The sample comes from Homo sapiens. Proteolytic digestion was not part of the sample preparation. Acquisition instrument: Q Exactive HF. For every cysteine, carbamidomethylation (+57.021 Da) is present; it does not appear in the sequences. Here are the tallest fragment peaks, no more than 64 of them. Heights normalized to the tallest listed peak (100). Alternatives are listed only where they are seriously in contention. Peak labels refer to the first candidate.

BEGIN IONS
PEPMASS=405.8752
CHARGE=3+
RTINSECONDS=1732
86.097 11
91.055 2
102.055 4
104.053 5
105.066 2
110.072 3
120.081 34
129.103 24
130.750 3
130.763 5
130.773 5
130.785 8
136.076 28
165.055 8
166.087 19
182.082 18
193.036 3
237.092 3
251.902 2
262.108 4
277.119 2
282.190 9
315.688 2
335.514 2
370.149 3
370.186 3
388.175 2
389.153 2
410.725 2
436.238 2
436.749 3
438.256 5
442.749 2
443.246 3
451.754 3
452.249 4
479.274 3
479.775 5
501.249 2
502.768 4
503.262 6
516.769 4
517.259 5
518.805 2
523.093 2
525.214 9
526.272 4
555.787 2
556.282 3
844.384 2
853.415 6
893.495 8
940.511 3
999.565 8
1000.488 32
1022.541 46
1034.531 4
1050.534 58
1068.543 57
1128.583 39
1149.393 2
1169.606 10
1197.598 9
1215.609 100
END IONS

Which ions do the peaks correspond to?
immonium E = 102.055; immonium F = 120.081; immonium Y = 136.076; y_1+ = 166.087; y_2-H2O+ = 277.119; b_6++ = 410.725; b_7-H2O++ = 452.249; b_8-H2O++ = 516.769; b_8-NH3++ = 517.259; y_8-H2O++ = 555.787; y_8-NH3++ = 556.282; y_6+ = 844.384; y_7+ = 1000.488; a_8+ = 1022.541; b_8+ = 1050.534; y_8+ = 1128.583; parent+ = 1215.609

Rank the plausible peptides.
SKRYERTEF (prob. 99%)

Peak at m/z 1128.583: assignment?
Assignment for m/z 1128.583: y_8+, i.e. the last 8 residues (KRYERTEF), charge 1+.

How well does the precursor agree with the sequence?
Taking 405.8754 as the calculated m/z, the error equals -0.5 ppm.

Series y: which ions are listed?
y1, y6, y7 and y8.

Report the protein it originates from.
Nesprin-2 (SYNE2, Q8WXH0), residues 5132 to 5140.